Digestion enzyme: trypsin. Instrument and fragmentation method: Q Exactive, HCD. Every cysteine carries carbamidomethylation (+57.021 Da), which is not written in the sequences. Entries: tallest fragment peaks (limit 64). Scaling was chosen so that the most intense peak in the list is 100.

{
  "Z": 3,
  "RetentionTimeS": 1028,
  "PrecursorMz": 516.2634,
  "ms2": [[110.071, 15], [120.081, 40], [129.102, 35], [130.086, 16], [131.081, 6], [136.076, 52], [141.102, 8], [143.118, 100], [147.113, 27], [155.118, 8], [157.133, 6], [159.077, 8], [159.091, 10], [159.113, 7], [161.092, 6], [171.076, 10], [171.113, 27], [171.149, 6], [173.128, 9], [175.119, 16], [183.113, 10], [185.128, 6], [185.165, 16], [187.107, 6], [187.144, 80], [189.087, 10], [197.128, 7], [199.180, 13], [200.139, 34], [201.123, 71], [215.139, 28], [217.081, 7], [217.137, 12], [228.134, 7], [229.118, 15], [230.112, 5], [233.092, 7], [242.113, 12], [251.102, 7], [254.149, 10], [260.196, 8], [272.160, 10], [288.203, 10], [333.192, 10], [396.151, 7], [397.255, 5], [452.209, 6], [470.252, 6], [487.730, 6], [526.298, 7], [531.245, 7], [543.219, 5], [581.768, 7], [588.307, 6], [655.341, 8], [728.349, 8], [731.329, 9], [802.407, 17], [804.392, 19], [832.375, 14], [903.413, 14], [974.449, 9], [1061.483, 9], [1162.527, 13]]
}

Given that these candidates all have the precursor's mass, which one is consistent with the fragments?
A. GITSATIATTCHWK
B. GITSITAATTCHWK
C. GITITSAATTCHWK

Which one? C, GITITSAATTCHWK. The b and y ions that match come to 9 for A, 11 for B and 15 for C.

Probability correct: 0.99
Fragment assignments: H immonium (110.071); y1-H2O (129.102); y1-NH3 (130.086); a2 (143.118); y1 (147.113); W immonium (159.091); b2 (171.113); int. SAA (230.112); b3-H2O (254.149); b3 (272.160); y2 (333.192); y7++ (452.209); y3 (470.252); y8++ (487.730); y9++ (531.245); y10++ (581.768); y5 (731.329); y6 (832.375); y7 (903.413); y8 (974.449); y9 (1061.483); y10 (1162.527)